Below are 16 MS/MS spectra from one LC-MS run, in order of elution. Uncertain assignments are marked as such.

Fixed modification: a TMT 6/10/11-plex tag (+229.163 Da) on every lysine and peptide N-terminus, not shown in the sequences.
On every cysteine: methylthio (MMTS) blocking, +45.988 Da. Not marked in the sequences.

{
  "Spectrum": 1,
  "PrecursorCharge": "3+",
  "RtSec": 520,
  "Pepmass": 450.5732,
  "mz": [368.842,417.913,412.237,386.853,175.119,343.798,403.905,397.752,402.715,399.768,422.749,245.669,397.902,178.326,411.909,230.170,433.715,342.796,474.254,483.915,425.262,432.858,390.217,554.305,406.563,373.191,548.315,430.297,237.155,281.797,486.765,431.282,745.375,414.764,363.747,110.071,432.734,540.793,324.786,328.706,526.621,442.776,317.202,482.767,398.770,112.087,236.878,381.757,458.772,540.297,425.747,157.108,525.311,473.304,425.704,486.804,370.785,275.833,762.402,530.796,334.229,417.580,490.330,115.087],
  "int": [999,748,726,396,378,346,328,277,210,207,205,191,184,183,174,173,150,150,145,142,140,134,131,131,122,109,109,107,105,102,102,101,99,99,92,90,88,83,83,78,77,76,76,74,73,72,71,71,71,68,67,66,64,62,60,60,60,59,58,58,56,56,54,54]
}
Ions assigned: 175.119 = y1 +R, 425.262 = y3 +HL, 554.305 = y4 +E, 317.202 = b1 +S, 473.304 = b2 +R, 237.155 = b2++, 157.108 = y1-H2O, 390.217 = y6-H3PO4++, 482.767 = b6-H3PO4++, 417.913 = parent-H3PO4+++, 110.071 = H immonium, 112.087 = R-NH3 immonium, 230.170 = tag ion
Proposed peptide: SRS[+79.9663]REHLR
Confidence in the match: fair, 75%

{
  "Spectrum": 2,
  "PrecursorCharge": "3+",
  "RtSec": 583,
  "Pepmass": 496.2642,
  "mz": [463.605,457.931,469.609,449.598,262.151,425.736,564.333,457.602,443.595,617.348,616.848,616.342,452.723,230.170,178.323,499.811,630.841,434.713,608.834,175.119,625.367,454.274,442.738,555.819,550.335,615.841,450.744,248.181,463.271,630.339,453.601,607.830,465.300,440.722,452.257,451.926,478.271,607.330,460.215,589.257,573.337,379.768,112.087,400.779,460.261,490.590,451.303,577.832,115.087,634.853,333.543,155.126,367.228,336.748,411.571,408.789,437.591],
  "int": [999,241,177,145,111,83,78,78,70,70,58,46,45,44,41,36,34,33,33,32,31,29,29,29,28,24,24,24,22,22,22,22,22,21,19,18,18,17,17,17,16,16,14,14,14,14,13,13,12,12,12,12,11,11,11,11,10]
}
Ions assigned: 175.119 = y1 +R, 262.151 = y2 +S, 400.779 = b3++ +GKR, 465.300 = b4++ +E, 460.215 = y4-H3PO4, 589.257 = y5-H3PO4, 499.811 = b5-H3PO4++, 564.333 = b6-H3PO4++, 463.605 = parent-H3PO4+++, 490.590 = parent-NH3+++, 112.087 = R-NH3 immonium, 230.170 = tag ion
Proposed peptide: GKRES[+79.9663]ESR
Confidence in the match: fair, 75%

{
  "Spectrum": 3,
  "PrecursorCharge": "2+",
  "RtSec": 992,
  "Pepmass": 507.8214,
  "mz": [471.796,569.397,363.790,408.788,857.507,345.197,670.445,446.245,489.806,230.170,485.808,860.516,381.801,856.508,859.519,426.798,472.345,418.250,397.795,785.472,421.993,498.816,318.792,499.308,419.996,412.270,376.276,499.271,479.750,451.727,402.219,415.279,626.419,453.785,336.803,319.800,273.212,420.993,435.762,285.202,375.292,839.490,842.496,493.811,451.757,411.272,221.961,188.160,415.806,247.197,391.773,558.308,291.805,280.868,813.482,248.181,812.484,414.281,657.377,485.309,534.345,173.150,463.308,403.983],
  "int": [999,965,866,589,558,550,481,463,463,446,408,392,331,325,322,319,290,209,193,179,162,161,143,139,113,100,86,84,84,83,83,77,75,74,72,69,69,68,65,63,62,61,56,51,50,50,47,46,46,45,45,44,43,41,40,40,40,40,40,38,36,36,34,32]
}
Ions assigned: no ion series assigned
Proposed peptide: none found

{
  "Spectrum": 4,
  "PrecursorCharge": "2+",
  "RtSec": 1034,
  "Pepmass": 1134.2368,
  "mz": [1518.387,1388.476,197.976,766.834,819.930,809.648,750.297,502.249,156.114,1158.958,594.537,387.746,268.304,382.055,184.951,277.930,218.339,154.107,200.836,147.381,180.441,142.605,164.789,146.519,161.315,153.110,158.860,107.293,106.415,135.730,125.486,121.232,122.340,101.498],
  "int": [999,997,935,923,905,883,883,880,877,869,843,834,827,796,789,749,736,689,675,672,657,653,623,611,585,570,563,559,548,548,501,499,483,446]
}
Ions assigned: no ion series assigned
Proposed peptide: no reliable match

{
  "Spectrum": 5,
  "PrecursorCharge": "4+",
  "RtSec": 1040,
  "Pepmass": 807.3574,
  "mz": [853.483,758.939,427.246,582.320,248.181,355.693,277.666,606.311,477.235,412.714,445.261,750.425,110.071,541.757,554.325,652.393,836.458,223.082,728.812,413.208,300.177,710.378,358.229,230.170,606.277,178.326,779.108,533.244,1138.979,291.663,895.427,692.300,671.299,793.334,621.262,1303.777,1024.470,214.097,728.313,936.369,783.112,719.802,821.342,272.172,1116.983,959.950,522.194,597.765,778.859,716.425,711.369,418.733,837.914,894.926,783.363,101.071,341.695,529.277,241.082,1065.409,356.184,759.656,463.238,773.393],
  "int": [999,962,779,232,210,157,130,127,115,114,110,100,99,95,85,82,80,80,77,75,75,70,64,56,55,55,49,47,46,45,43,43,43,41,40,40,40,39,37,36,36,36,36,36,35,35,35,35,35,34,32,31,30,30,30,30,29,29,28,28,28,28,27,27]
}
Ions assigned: no ion series assigned
Proposed peptide: no peptide assigned

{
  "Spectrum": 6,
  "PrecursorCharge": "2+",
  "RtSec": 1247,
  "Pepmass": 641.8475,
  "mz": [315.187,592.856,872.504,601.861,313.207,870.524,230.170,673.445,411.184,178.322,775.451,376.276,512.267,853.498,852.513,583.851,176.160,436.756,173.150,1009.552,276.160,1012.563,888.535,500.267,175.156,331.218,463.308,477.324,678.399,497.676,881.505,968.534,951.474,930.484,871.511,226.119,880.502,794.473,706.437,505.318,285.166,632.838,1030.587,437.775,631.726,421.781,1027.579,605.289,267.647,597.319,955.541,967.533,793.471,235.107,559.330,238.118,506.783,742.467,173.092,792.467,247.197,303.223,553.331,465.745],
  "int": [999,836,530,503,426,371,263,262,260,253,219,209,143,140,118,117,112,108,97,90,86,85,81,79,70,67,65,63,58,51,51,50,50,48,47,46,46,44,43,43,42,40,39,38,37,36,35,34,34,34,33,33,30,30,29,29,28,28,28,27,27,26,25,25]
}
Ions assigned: 376.276 = y1 +K, 463.308 = y2 +S, 678.399 = y5 +GSA, 775.451 = y6 +P, 872.504 = y7 +P, 436.756 = y7++, 411.184 = b1 +T[+79.9663], 605.289 = b3 +PP, 592.856 = parent-H3PO4++, 632.838 = parent-H2O++, 230.170 = tag ion
Proposed peptide: T[+79.9663]PPGSASK
Confidence in the match: tentative, 50%

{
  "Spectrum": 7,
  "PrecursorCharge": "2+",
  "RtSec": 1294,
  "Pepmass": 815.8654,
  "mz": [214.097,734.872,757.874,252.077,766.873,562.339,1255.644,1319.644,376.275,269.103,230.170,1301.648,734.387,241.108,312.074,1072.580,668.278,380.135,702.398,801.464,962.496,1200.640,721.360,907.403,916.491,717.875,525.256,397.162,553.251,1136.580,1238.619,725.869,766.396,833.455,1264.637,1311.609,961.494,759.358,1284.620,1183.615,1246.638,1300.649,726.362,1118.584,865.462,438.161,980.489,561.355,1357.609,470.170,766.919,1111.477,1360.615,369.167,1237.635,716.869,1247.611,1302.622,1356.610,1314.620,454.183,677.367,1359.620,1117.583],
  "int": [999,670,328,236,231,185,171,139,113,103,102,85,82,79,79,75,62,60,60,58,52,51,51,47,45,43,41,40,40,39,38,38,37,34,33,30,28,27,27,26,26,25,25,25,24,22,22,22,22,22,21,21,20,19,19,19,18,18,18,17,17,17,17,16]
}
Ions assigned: no ion series assigned
Proposed peptide: no confident match

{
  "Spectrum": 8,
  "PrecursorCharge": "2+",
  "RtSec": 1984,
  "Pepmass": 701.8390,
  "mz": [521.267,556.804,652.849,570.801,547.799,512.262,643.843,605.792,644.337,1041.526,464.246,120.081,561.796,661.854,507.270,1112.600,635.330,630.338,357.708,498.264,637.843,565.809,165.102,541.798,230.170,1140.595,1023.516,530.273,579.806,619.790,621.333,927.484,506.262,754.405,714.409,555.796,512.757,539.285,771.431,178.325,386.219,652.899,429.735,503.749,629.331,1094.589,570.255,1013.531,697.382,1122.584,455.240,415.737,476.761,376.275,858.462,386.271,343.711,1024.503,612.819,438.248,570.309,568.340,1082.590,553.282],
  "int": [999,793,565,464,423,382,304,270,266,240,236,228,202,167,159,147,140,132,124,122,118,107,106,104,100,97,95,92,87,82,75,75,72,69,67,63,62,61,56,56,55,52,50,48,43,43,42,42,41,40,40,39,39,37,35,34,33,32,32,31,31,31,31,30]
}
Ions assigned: no ion series assigned
Proposed peptide: unassigned

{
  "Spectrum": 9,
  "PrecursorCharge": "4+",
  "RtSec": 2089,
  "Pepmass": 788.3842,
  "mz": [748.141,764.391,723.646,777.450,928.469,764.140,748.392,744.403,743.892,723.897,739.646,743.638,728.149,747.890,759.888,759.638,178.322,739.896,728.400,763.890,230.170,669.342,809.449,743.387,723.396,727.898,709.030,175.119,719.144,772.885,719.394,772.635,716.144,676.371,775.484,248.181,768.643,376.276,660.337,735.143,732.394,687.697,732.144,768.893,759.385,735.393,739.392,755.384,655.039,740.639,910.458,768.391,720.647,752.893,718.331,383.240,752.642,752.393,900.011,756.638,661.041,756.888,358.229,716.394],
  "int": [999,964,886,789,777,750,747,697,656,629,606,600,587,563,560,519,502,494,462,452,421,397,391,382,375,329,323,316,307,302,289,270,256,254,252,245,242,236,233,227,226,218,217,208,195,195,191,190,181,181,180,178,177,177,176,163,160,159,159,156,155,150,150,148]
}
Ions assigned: no ion series assigned
Proposed peptide: unassigned

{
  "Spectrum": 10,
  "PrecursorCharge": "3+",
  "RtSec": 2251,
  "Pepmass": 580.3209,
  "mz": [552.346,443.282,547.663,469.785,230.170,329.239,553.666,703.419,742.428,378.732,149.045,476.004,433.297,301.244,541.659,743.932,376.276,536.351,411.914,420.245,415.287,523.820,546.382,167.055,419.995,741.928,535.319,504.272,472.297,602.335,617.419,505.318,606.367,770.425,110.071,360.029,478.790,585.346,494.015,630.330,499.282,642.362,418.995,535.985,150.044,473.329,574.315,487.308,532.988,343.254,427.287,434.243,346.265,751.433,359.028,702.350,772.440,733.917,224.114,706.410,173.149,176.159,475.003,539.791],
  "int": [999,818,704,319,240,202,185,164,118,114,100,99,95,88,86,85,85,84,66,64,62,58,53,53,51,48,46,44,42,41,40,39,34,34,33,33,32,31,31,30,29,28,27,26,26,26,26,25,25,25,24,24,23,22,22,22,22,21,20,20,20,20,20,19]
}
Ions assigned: 376.276 = y1 +K, 505.318 = y2 +E, 606.367 = y3 +T, 703.419 = y4 +P, 343.254 = b1 +L, 472.297 = b2 +E, 378.732 = b4++ +QR, 487.308 = y2-H2O, 772.440 = y5-H3PO4, 585.346 = y8-H3PO4++, 469.785 = b6-H3PO4++, 547.663 = parent-H3PO4+++, 574.315 = parent-H2O+++, 230.170 = tag ion
Proposed peptide: LEQRIS[+79.9663]PTEK
Confidence in the match: good, 95%

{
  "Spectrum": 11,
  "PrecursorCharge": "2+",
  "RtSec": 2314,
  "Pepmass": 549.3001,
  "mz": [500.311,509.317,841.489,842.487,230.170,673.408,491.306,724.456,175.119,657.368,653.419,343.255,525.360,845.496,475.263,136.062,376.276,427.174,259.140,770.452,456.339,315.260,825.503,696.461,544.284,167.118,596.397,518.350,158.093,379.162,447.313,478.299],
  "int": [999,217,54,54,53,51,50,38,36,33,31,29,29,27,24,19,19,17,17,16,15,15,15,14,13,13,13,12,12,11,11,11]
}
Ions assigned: 175.119 = y1 +R, 475.263 = y5, 343.255 = b1 +L, 456.339 = b2 +L, 158.093 = y1-NH3, 259.140 = y2-NH3, 544.284 = y6-H3PO4, 657.368 = y7-H3PO4, 525.360 = b3-H3PO4, 596.397 = b4-H3PO4, 653.419 = b5-H3PO4, 724.456 = b6-H3PO4, 825.503 = b7-H3PO4, 315.260 = a1, 500.311 = parent-H3PO4++, 230.170 = tag ion
Proposed peptide: LLS[+79.9663]AGATR
Confidence in the match: firm, 99%

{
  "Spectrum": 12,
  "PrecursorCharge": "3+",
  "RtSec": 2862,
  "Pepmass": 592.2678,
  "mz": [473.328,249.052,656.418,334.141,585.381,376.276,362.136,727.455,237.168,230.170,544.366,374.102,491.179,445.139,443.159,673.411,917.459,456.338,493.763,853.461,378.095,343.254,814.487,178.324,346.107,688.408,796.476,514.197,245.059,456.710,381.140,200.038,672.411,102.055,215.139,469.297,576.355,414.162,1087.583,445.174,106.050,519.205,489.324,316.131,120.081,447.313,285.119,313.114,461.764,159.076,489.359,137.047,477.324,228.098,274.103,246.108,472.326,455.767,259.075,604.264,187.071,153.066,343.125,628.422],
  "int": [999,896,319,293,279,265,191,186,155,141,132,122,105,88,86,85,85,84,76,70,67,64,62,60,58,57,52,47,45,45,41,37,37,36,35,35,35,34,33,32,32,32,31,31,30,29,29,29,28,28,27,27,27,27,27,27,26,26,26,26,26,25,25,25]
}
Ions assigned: 106.050 = y1 +S, 343.254 = b1 +L, 456.338 = b2 +L, 585.381 = b3 +E, 656.418 = b4 +A, 727.455 = b5 +A, 814.487 = b6 +S, 1087.583 = b9 +SGE, 159.076 = y2-H2O, 246.108 = y3-H3PO4, 519.205 = y6-H3PO4, 796.476 = b6-H2O, 628.422 = a4, 102.055 = E immonium, 230.170 = tag ion
Proposed peptide: LLEAASSGEATGDS[+79.9663]AS
Confidence in the match: tentative, 55%
Also possible: LLEAASSGEAT[+79.9663]GDSAS (speculative, 30%); LLEAASSGEATGDSAS[+79.9663] (speculative, 5%)

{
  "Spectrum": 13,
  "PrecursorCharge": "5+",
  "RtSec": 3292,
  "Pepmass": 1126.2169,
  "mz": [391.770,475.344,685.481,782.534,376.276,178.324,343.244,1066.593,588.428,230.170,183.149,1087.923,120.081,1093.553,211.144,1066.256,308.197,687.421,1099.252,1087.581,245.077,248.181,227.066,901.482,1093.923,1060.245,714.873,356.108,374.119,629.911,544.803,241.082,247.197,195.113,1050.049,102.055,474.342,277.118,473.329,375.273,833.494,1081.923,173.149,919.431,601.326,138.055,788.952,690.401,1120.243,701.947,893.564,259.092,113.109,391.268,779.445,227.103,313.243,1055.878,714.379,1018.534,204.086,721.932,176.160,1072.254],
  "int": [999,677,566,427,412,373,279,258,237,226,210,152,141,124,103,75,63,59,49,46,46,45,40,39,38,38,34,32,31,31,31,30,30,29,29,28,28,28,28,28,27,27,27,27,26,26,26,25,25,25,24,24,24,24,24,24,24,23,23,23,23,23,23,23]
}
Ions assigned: no ion series assigned
Proposed peptide: unassigned

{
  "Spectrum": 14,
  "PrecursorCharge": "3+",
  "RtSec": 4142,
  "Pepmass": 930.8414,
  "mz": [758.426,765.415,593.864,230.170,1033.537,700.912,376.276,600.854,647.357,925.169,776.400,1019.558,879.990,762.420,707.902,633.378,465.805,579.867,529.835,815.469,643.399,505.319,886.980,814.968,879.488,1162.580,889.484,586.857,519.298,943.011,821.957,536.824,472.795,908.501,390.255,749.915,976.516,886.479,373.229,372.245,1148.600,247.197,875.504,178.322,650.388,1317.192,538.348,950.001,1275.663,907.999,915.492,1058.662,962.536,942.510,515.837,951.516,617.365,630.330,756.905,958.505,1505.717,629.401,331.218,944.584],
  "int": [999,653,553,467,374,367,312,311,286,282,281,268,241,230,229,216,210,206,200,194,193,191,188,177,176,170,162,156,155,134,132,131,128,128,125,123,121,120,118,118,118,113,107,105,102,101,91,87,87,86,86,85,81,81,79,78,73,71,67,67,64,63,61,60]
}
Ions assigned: no ion series assigned
Proposed peptide: unassigned

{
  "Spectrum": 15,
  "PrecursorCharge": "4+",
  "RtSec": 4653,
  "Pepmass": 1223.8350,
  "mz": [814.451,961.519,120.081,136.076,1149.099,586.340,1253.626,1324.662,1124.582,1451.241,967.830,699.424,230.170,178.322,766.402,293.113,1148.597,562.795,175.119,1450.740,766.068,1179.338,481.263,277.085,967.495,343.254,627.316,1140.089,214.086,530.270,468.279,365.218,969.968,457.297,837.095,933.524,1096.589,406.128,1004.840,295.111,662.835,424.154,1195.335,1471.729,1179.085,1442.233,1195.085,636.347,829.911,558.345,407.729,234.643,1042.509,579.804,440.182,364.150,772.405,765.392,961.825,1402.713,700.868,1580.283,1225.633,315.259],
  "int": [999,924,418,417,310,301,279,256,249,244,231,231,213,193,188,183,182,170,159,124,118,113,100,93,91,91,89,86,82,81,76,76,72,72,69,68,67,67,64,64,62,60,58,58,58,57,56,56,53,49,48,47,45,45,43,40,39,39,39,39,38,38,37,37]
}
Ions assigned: no ion series assigned
Proposed peptide: unknown

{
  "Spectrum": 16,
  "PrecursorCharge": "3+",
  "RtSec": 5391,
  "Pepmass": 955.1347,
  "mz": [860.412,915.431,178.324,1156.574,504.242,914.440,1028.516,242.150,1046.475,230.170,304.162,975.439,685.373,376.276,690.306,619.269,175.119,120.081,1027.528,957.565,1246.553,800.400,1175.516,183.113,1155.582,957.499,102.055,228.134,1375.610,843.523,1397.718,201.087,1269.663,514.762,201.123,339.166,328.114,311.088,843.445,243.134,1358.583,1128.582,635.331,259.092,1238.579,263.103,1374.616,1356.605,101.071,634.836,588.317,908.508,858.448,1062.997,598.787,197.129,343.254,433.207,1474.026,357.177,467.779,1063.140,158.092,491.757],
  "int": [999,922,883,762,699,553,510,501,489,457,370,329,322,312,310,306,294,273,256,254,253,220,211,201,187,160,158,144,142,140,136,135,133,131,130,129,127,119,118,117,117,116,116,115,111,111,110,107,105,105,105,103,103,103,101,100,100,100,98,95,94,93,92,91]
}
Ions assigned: no ion series assigned
Proposed peptide: unassigned

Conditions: organism=Mus musculus. Protease for the digest: trypsin. Which instrument? Orbitrap Fusion Lumos.